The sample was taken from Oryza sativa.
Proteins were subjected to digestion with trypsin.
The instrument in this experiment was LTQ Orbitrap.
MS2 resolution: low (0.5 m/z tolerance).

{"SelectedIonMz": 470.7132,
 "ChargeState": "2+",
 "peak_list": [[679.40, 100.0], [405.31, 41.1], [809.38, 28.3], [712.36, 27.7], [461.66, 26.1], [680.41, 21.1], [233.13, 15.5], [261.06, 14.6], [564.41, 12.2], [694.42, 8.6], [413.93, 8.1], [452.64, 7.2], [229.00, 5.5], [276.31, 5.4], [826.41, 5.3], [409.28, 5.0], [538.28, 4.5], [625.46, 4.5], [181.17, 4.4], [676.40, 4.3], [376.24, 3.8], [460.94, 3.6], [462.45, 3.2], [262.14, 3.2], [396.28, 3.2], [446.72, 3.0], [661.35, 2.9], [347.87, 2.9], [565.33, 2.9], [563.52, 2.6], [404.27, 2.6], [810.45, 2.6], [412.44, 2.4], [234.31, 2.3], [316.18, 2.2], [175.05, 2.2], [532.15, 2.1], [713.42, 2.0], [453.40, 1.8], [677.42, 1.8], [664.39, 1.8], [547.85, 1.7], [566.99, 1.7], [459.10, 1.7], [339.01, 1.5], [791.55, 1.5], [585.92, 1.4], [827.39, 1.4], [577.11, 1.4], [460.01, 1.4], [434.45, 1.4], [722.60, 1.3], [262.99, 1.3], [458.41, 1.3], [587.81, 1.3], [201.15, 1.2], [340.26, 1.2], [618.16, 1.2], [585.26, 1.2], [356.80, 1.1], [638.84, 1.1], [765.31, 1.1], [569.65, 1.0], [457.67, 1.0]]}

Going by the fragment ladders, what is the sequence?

The 2+ precursor at m/z 470.7132 corresponds to a neutral mass of 939.412 Da.

y series, C-terminal end first, starting from the mass of water plus a proton (19.018):
y1 175.05: +156.03 = R
y2 262.14: +87.09 = S
y3 409.28: +147.14 = F
y4 538.28: +129.00 = E
y5 625.46: +87.18 = S
y6 712.36: +86.90 = S
y7 809.38: +97.02 = P
From the last y ion to the intact peptide (MH+): 131.04 = M

b series read N-terminus first; origin at a proton (1.007):
b2 229.00: +227.99 = a gap consistent with D + L/I, or E + V, or M + P, or N + N
b3 316.18: +87.18 = S
b5 532.15: +215.97 = a gap consistent with D + T, or E + S
b6 679.40: +147.25 = F
Going from the last b ion to the whole peptide (MH+ minus water): 243.01 = a gap consistent with D + K/Q, or E + N, or G + W, or R + S

The peptide matched here is MPSSEFSR; its mass is calculated as 939.412 Da.

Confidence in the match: confident
Fragment assignments:
175.05  y1
229.00  b2
262.14  y2
316.18  b3
405.31  y7++
409.28  y3
461.66  p-H2O++
532.15  b5
538.28  y4
625.46  y5
661.35  b6-H2O
679.40  b6
680.41  b6 M+1
694.42  y6-H2O
712.36  y6
713.42  y6 M+1
809.38  y7
810.45  y7 M+1